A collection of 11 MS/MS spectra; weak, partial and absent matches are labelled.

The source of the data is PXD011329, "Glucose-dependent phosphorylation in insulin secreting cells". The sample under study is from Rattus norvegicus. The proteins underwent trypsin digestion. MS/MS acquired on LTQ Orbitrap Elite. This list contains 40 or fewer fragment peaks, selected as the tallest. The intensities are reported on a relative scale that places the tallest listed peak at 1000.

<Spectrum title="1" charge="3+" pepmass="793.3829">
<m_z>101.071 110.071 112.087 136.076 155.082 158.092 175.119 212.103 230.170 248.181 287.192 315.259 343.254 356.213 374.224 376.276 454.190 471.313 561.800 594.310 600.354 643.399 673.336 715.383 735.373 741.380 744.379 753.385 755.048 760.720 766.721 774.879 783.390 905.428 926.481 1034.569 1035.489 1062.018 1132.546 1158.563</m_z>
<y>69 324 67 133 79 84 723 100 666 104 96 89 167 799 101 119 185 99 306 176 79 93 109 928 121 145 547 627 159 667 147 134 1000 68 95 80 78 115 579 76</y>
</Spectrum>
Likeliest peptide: [TMT6plex]-LQEDPNYS[Phospho]PQRFPNAHR [0.99]
Modified residues: a TMT 6/10/11-plex tag on the N-terminus and phosphorylation on S8
Elemental formula: C98[13C]4H154N30[15N]O33P
Mass error: +4.3 ppm
Matched intensity: 59%
Bond coverage: 9 of 16
Order taken from the database: P5-N6, Y7-S8, P9-R11, P13-H16
Annotated peaks:
y1	175.12
y5	594.31
y6	741.38
y9^2	561.80
b1	343.25
b2	471.31
b3	600.35
b4	715.38
b6	926.48
y1-NH3	158.09
y13-H3PO4^2	783.39
y15-H3PO4^2	905.43
b8-H3PO4	1158.56
a1	315.26
precursor-H3PO4^3	760.72
int. PN	212.10
Q immonium	101.07
H immonium	110.07
R-NH3 immonium	112.09
Y immonium	136.08
whole tag	230.17

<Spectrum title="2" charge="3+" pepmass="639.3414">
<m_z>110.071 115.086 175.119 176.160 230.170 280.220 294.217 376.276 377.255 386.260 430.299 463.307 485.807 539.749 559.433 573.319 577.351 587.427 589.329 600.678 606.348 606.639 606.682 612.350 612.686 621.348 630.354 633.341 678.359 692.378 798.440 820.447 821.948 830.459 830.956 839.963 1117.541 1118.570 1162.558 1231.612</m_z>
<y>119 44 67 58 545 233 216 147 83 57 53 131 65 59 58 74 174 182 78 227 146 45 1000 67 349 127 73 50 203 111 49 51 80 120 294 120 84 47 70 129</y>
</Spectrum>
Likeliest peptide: [TMT6plex]-K[TMT6plex]PS[Phospho]SGTQDNSK[TMT6plex] [0.45] / [TMT6plex]-K[TMT6plex]PSS[Phospho]GTQDNSK[TMT6plex] [0.35] / [TMT6plex]-K[TMT6plex]PSSGT[Phospho]QDNSK[TMT6plex] [0.20]
The site of the modification is ambiguous.
Annotated peaks for the leading candidate:
y1	376.28
y2	463.31
y3	577.35
y4	692.38
b1	587.43
b1^2	294.22
y10-H3PO4	1231.61
b3-H3PO4^2	377.26
b8-H3PO4^2	621.35
a1	559.43
precursor-H3PO4^3	606.68
precursor-H2O^3	633.34
whole tag	230.17

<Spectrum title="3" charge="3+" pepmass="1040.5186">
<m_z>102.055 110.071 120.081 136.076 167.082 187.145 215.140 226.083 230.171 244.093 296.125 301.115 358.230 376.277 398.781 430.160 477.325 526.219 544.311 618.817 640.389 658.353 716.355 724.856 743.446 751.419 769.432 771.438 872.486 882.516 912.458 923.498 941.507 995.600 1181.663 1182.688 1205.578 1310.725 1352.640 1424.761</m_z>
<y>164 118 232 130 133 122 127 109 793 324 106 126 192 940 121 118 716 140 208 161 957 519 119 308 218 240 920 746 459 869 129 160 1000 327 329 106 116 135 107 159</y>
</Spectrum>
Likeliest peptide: [TMT6plex]-QWNLTS[Phospho]PSEETLNEGELLEYTK[TMT6plex] [0.95]
Modified residues: a TMT 6/10/11-plex tag on the N-terminus, phosphorylation on S6 and a TMT 6/10/11-plex tag on K22
Elemental formula: C129[13C]8H214N29[15N]2O49P
Mass error: +6.0 ppm
Matched intensity: 83%
Bond coverage: 13 of 21
Protein's organism: Rattus norvegicus
Order taken from the database: S6-L12, N13-E14, G15-E16
Annotated peaks:
y1	376.28
y2	477.33
y3	640.39
y4	769.43
y5	882.52
y6	995.60
y8	1181.66
y10	1424.76
b1	358.23
b2	544.31
b3	658.35
b4	771.44
b5	872.49
y4-H2O	751.42
b6-H3PO4	941.51
a4	743.45
int. LT-CO	187.15
int. LT	215.14
int. NE-H2O	226.08
int. NE	244.09
int. NEG	301.12
int. NEGE	430.16
E immonium	102.06
Y immonium	136.08
whole tag	230.17

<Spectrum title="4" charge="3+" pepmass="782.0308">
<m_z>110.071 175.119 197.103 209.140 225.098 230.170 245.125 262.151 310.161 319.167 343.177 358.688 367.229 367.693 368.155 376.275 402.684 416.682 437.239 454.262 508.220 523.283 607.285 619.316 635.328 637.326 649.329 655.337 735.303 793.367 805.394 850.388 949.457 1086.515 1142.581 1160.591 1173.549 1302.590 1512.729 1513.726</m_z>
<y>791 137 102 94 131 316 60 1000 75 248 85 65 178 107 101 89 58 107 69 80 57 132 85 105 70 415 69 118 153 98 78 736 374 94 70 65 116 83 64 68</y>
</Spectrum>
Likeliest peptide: [TMT6plex]-HSS[Phospho]NPPLESHVGWVMDSR [0.95] / [TMT6plex]-HS[Phospho]SNPPLESHVGWVMDSR [0.05]
The site of the modification is ambiguous.
Modified residues: a TMT 6/10/11-plex tag on the N-terminus and phosphorylation on S3
Elemental formula: C95[13C]4H152N28[15N]O33PS
Mass error: +1.5 ppm
Matched intensity: 89%
Bond coverage: 14 of 17
Order taken from the database: S3-N4, P6-L7, M15-D16
Annotated peaks for the leading candidate:
y1	175.12
y2	262.15
y4	508.22
y5	607.29
y6	793.37
y7	850.39
y8	949.46
y9	1086.52
y10	1173.55
y11	1302.59
y13	1512.73
y14^2	805.39
b1	367.23
b2	454.26
b4	735.30
b4^2	368.16
b5^2	416.68
y2-NH3	245.13
b3-H3PO4	523.28
b4-H3PO4	637.33
b4-H3PO4^2	319.17
b5-H3PO4^2	367.69
b9-H3PO4	1160.59
b10-H3PO4^2	649.33
int. SH-CO	197.10
int. SH	225.10
int. VGW	343.18
int. PPLE	437.24
H immonium	110.07
whole tag	230.17
y13 13C	1513.73

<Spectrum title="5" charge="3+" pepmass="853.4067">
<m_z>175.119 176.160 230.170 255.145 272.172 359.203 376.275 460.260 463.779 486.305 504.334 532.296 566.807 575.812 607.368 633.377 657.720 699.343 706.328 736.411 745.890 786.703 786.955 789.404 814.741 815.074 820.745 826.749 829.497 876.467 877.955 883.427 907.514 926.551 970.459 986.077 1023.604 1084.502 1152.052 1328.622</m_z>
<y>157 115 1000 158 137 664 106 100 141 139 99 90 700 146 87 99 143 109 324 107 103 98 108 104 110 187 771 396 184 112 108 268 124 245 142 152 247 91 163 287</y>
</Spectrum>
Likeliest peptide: [TMT6plex]-TEMDK[TMT6plex]S[Phospho]PFNSPSPQDSPR [0.99]
Modified residues: a TMT 6/10/11-plex tag on the N-terminus, a TMT 6/10/11-plex tag on K5 and phosphorylation on S6
Elemental formula: C100[13C]8H171N26[15N]2O39PS
Mass error: +2.2 ppm
Matched intensity: 62%
Bond coverage: 11 of 17
Protein's organism: Rattus norvegicus
Order taken from the database: T1-E2, M3-D4, P7-F8, P11-S12, P13-D15
Annotated peaks:
y1	175.12
y2	272.17
y3	359.20
y6	699.34
y8	883.43
y9	970.46
y10	1084.50
y12	1328.62
b2	460.26
b4	706.33
b5^2	532.30
y2-NH3	255.15
y14-H3PO4^2	877.96
b6-H3PO4^2	566.81
b9-H3PO4^2	745.89
b10-H3PO4^2	789.40
precursor-H3PO4^3	820.75
whole tag	230.17

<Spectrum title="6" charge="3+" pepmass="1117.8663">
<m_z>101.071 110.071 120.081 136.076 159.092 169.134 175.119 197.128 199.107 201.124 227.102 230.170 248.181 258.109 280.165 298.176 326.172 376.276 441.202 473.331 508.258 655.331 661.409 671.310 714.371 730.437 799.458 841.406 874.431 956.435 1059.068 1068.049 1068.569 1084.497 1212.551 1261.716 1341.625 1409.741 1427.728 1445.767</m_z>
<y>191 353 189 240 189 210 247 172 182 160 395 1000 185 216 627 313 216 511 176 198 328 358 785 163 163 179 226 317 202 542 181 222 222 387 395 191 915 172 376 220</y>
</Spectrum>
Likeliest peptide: [TMT6plex]-YDFWDQQEPVTVAPEVDTSSS[Phospho]PTSK[TMT6plex] [0.85] / something else [0.15]
Modified residues: a TMT 6/10/11-plex tag on the N-terminus, phosphorylation on S21 and a TMT 6/10/11-plex tag on K25
Elemental formula: C140[13C]8H222N31[15N]2O53P
Mass error: +4.0 ppm
Matched intensity: 54%
Bond coverage: 8 of 24
Protein's organism: Rattus norvegicus
Order taken from the database: Y1-D2, E8-S21, P22-S24
Annotated peaks:
y1	376.28
y4	661.41
b2	508.26
b3	655.33
b4	841.41
b5	956.44
b6	1084.50
b7	1212.55
y5-H3PO4	730.44
int. PVT-H2O	280.17
int. PVT	298.18
int. EPV	326.17
Q immonium	101.07
F immonium	120.08
Y immonium	136.08
W immonium	159.09
whole tag	230.17

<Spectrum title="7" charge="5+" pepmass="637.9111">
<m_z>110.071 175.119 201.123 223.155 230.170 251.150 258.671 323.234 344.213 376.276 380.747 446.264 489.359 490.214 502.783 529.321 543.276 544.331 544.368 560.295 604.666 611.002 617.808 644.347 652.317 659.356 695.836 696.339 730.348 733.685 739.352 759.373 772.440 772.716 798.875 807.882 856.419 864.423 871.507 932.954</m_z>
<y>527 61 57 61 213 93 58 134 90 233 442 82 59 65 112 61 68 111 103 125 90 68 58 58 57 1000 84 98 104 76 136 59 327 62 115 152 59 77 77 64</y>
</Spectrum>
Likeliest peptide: [TMT6plex]-NTVDLVNTHHLHSSS[Phospho]DDEDDRLK[TMT6plex] [0.90] / [TMT6plex]-NTVDLVNTHHLHSS[Phospho]SDDEDDRLK[TMT6plex] [0.10]
The site of the modification is ambiguous.
Modified residues: a TMT 6/10/11-plex tag on the N-terminus, phosphorylation on S15 and a TMT 6/10/11-plex tag on K23
Elemental formula: C124[13C]8H212N37[15N]2O50P
Mass error: -0.0 ppm
Matched intensity: 80%
Bond coverage: 12 of 22
Protein's organism: Rattus norvegicus
Order taken from the database: T2-V3, N7-S15, E18-D19
Annotated peaks for the leading candidate:
y1	376.28
y2	489.36
y3^2	323.23
y4^2	380.75
y6^2	502.78
y7^2	560.30
y8^2	617.81
b1	344.21
b3	544.33
b4	659.36
b5	772.44
b6	871.51
y9-H3PO4^2	652.32
y10-H3PO4^2	695.84
y11-H3PO4^2	739.35
y12-H3PO4^2	807.88
y13-H3PO4^2	864.42
y14-H3PO4^2	932.95
int. TV	201.12
int. HL-CO	223.16
int. HL	251.15
int. NTHH	490.21
H immonium	110.07
whole tag	230.17
y10-H3PO4^2 13C	696.34

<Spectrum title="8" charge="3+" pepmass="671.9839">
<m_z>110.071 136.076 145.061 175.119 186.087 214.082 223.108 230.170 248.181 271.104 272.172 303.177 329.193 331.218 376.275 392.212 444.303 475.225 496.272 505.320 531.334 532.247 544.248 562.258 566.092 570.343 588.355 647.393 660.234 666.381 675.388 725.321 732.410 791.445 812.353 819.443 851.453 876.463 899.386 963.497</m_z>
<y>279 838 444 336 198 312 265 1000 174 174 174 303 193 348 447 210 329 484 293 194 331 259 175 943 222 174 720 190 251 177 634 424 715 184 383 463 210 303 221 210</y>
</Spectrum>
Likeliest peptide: [TMT6plex]-EHLGQGSS[Phospho]QEM[Oxidation]EK[TMT6plex] [0.45] / [TMT6plex]-EHLGQGS[Phospho]SQEM[Oxidation]EK[TMT6plex] [0.45]
The site of the modification is ambiguous.
Protein's organism: Rattus norvegicus
Annotated peaks for the leading candidate:
y1	376.28
y2	505.32
b2	496.27
b4	666.38
b6	851.45
y3-CH4SO	588.36
b8-H2O^2	544.25
a1	331.22
H immonium	110.07
whole tag	230.17

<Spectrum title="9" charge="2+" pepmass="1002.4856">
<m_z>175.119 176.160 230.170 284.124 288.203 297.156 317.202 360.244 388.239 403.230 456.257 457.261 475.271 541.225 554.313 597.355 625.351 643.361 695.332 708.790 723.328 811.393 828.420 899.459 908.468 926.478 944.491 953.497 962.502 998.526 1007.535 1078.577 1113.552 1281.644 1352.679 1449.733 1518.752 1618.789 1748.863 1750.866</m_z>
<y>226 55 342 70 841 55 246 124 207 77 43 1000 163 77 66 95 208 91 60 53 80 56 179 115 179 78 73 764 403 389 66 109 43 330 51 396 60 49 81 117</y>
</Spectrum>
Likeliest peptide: [TMT6plex]-SAS[Phospho]PAPADVAPAQEDLR [0.99]
Modified residues: a TMT 6/10/11-plex tag on the N-terminus and phosphorylation on S3
Elemental formula: C79[13C]4H136N22[15N]O32P
Mass error: +0.1 ppm
Matched intensity: 84%
Bond coverage: 12 of 16
Order taken from the database: P6-A7, P11-E14
Annotated peaks:
y1	175.12
y2	288.20
y3	403.23
y7	828.42
y8	899.46
y9	998.53
y10	1113.55
y12	1281.64
y13	1352.68
y14	1449.73
b1	317.20
b2	388.24
b5	723.33
y7-NH3	811.39
y15-H3PO4	1518.75
b3-H3PO4	457.26
b4-H3PO4	554.31
b5-H3PO4	625.35
b8-H3PO4	908.47
b9-H3PO4	1007.54
b10-H3PO4	1078.58
b15-H3PO4	1618.79
a2	360.24
a5	695.33
precursor-H3PO4^2	953.50
int. PAD	284.12
int. PAQ	297.16
int. PAQED	541.23
whole tag	230.17

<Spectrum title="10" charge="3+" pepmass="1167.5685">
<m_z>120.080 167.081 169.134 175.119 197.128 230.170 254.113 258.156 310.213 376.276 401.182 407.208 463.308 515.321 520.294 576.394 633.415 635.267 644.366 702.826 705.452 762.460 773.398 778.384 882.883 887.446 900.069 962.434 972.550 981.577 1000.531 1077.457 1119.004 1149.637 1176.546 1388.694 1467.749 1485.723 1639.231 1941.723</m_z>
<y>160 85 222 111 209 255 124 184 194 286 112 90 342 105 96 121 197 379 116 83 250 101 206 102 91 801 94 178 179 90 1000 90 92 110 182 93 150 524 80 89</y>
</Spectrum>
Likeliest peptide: [TMT6plex]-WVEENIPSSFTDVALPVLVDS[Phospho]DEEIMTR [0.90]
Modified residues: a TMT 6/10/11-plex tag on the N-terminus and phosphorylation on S21
Elemental formula: C149[13C]4H240N34[15N]O54PS
Mass error: +4.7 ppm
Matched intensity: 64%
Bond coverage: 9 of 27
Protein's organism: Rattus norvegicus
Order taken from the database: W1-V2, P7-D22, M26-T27
Annotated peaks:
y1	175.12
y3	407.21
y4	520.29
y6	778.38
b2	515.32
b3	644.37
b4	773.40
b5	887.45
b6	1000.53
y2-H2O	258.16
y8-H3PO4	962.43
y9-H3PO4	1077.46
y12-H3PO4	1388.69
y13-H3PO4	1485.72
int. PV-CO	169.13
int. PV	197.13
int. LPV	310.21
int. PSSFTD	635.27
F immonium	120.08
whole tag	230.17

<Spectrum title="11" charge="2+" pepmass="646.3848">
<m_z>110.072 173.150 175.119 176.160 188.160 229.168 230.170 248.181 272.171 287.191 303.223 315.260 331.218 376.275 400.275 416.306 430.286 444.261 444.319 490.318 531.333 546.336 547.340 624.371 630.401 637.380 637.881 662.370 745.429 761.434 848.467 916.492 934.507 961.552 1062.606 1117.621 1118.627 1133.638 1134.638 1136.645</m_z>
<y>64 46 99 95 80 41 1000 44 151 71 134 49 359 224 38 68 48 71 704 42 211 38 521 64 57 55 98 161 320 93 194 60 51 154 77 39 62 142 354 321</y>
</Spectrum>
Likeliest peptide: [TMT6plex]-TISVDGNK[TMT6plex] [0.99]
Modified residues: a TMT 6/10/11-plex tag on the N-terminus and a TMT 6/10/11-plex tag on K8
Elemental formula: C50[13C]8H100N12[15N]2O18
Mass error: +0.1 ppm
Matched intensity: 56%
Bond coverage: 7 of 7
Order taken from the database: none
Annotated peaks:
y1	376.28
y2	490.32
y3	547.34
y4	662.37
y5	761.43
y6	848.47
y7	961.55
b1	331.22
b3	531.33
b4	630.40
b5	745.43
b7	916.49
a1	303.22
a2	416.31
precursor-H2O^2	637.38
whole tag	230.17